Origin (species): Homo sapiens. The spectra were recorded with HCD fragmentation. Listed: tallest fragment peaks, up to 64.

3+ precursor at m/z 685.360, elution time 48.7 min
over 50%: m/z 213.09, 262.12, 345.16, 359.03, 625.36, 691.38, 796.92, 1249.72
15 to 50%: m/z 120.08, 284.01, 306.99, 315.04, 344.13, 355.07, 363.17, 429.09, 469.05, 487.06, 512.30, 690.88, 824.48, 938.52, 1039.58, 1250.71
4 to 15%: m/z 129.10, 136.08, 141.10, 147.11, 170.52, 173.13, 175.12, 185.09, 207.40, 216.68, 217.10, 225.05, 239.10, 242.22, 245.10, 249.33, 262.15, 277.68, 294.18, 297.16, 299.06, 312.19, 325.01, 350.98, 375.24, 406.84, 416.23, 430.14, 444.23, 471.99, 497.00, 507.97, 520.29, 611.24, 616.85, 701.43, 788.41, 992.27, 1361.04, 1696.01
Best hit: FNTVPDMPLTNAQLHLSR [very strong]
Modified residues: none
Elemental formula: C90H144N26O27S
Theoretical neutral mass: 2053.0415 Da
Source protein: Rho GTPase-activating protein 26 (ARHGAP26, Q9UNA1)
Position in protein: 568-585
Fragment ions: 796.92: y14++; 625.36: y11++; 345.16: b3-H2O; 213.09: PD internal; 1249.72: y11; 262.12: b2; 691.38: y12++ iso1; 120.08: immonium F; 690.88: y12++; 1039.58: y9; 363.17: b3; 512.30: y4; 344.13: PDM internal; 938.52: y8; 824.48: y7; 444.23: b4-H2O; 294.18: PLT-H2O internal; 262.15: y2; 788.41: y14-NH3++; 245.10: b2-NH3; 175.12: y1; 616.85: y11-NH3++; 312.19: PLT internal; 375.24: y3; 520.29: y9++; 185.09: PD-CO internal